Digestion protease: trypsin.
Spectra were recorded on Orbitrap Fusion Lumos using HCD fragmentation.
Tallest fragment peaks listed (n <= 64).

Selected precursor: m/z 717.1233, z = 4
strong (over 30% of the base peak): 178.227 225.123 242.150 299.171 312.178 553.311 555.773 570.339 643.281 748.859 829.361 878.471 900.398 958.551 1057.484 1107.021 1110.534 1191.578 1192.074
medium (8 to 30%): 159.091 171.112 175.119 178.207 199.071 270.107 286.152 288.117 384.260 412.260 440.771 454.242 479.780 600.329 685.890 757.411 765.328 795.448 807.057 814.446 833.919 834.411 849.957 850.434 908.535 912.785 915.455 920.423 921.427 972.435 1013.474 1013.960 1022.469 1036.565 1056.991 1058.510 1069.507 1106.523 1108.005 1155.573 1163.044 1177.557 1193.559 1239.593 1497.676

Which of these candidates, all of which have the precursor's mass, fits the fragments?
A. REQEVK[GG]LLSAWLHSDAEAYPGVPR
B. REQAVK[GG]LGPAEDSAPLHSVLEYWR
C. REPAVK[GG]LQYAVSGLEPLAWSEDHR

Option C.

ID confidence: firm, 99%
Ions assigned:
mz,ion
159.091,imm(W)
171.112,internal AV
175.119,y_1
242.150,internal LQ
286.152,b_2
312.178,y_2
454.242,b_4
553.311,b_5
555.773,y_9++
600.329,b_9++
643.281,y_5
748.859,y_13++
757.411,b_13++
795.448,b_6
829.361,y_6
833.919,y_15++
878.471,b_15++
900.398,y_7
908.535,b_7
915.455,y_16++
1013.474,y_8
1110.534,y_9
1239.593,y_10